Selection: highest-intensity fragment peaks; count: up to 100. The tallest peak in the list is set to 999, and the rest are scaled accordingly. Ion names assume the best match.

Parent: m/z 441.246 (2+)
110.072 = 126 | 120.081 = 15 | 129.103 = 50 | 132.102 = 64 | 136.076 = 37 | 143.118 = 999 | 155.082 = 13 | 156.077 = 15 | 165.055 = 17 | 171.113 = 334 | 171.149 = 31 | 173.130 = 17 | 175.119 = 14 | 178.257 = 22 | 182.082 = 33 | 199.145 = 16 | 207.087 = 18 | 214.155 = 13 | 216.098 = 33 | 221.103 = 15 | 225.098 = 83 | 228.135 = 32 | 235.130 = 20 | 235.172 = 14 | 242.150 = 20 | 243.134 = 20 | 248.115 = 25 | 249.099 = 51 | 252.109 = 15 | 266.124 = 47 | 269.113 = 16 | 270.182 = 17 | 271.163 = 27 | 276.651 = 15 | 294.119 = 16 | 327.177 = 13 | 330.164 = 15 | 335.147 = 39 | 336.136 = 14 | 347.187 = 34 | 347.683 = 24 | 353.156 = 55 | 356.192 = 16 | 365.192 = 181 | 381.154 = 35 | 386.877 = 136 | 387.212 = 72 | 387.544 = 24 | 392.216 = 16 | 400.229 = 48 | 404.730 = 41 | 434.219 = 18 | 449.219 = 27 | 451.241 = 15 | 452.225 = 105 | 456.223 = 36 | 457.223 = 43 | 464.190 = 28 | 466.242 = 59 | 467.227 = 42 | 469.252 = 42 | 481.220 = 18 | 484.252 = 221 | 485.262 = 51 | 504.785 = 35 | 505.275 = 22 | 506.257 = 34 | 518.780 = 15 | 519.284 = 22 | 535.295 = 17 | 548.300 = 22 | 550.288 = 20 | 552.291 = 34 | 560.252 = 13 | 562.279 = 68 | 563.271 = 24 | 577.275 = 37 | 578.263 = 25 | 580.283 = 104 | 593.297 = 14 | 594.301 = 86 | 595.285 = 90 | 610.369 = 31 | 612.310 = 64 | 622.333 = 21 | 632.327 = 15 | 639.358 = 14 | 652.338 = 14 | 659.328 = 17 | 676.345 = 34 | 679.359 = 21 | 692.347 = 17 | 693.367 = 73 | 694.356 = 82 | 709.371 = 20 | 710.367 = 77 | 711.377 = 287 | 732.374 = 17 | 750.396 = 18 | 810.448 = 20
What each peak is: a2 (143.12) | b2 (171.11) | y6 (711.38) | y4 (484.25) | VQH internal (365.19) | imm H (110.07) | VQHS internal (452.23) | y5-NH3 (595.29) | y5-H2O (594.30) | HS internal (225.10) | y6-NH3 (694.36) | y6-H2O (693.37) | y1 (132.10) | y5 (612.31) | y4-H2O (466.24) | QHS internal (353.16) | QH internal (266.12) | y4-NH3 (467.23) | QHS-H2O internal (335.15) | SQ internal (216.10) | VQ internal (228.14) | VV-CO internal (171.15) | y6-NH3(2+) (347.68) | b6 (622.33) | y2-H2O (242.15) | y2-NH3 (243.13) | y7 (810.45) | b7 (750.40) | HS-H2O internal (207.09) | b3 (270.18) | b7-H2O (732.37) | b5 (535.30) | VV internal (199.15) | y6(2+) (356.19) | y3-NH3 (330.16)
Possible peptides:
* AVVQHSQL [99%]
Modified residues: none | Explained intensity: 64% | Bonds covered: 7 of 7 | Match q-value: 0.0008 | From protein: Exocyst complex component 3 (EXOC3, O60645) | Position in protein: 102-109 | Taxon: Homo sapiens | Observed mass: 880.477 Da | Residues the ladder does not order: none

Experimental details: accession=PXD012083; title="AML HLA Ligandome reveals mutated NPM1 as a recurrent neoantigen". organism=Homo sapiens. Sample details: clinical group: acute myeloid leukemia; extract: HLA-bound peptides (immunoprecipitation). The spectra come from peptides that were not subjected to protease digestion. Precursors were fragmented using HCD.